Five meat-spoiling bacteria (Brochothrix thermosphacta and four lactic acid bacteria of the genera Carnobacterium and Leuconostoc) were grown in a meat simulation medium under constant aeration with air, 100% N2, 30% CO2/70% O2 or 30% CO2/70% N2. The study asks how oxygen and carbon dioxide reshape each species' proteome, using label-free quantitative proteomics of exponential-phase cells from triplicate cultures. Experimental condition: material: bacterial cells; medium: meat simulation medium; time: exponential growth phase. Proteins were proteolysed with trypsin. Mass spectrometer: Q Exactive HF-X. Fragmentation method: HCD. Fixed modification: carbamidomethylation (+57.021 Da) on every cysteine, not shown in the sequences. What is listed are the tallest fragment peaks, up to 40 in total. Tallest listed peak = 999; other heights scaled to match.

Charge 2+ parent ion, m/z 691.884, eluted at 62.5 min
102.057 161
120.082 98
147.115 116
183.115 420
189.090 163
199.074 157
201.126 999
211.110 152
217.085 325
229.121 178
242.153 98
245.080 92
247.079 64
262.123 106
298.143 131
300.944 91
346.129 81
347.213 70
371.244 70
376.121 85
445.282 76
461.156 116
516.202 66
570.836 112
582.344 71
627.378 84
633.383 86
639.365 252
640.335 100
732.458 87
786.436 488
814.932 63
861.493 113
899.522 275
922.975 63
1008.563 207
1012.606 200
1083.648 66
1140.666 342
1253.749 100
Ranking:
- GFGIFEVYVPVR - 0.90
Monoisotopic mass: 1381.7394 Da | Intensity explained: 13% | Backbone bonds with an ion: 5 of 11 | Protein match: FtsW/RodA/SpoVE family cell cycle protein (RAK27_00470, A0AAW9JTW2) | Position in protein: 283-294 | Neutral mass: 1381.753 Da
Identified fragments: [(102.057, "immonium E"), (120.082, "immonium F"), (262.123, "b3"), (371.244, "y3"), (633.383, "y5"), (861.493, "y7"), (1008.563, "y8")]
Likely co-fragmented peptide: EVSEEDMLGALLFGHNAIK/3 at m/z 691.69, with y1 147.115, b2 229.121, y4 445.282, y5 582.344, y6 639.365, y7 786.436, y8 899.522, y9 1012.606, y10 1083.648, y11 1140.666, y12 1253.749